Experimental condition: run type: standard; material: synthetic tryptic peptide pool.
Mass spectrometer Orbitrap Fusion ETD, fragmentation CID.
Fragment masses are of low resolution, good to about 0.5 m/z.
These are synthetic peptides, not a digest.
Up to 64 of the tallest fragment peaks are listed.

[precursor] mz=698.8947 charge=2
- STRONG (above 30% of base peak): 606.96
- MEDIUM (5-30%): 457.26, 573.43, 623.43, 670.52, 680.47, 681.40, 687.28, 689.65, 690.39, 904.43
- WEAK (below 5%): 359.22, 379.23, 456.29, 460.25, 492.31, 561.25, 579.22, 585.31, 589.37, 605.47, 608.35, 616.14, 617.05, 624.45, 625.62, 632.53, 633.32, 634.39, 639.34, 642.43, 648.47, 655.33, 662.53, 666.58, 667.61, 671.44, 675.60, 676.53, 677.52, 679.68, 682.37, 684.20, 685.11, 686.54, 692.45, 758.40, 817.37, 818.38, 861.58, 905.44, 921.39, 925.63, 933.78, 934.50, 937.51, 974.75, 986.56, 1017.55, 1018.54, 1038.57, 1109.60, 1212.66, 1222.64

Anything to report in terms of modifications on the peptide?
No, none to report.

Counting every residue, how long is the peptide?
Residue count: 13.

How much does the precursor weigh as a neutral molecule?
The m/z less the proton mass (1.00728), all multiplied by 2, is 1395.775 Da.

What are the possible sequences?
* LAPEDLANLTALR, very high

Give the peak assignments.
606.96 is y11++ | 689.65 is precursor-H2O++ | 573.43 is y5 | 359.22 is y3 | 1038.57 is b10 | 758.40 is y7 | 460.25 is y4 | 639.34 is b6 | 1212.66 is y11 | 937.51 is b9 | 1222.64 is b12 | 1109.60 is b11 | 986.56 is y9

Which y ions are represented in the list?
y3, y4, y5, y7, y9 and y11.

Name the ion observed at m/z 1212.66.
Assignment for m/z 1212.66: y11, i.e. the last 11 residues (PEDLANLTALR), charge 1+.

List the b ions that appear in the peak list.
b6, b9, b10, b11 and b12.